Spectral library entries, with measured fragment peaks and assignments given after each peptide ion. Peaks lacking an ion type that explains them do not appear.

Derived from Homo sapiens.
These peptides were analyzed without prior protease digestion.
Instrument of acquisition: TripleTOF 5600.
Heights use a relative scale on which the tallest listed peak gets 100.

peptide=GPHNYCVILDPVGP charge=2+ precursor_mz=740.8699
116.07 81 y1+
173.10 52 y2+
254.15 25 y3-H2O+
292.14 28 b3+
369.21 58 y4+
569.24 36 b5+
672.27 40 b6+
771.33 77 b7+
884.41 76 b8+
997.48 44 b9+
1094.51 25 b10-H2O+
1112.51 100 b10+
1308.64 26 b12+
1365.67 25 b13+
Chance of being right: 99%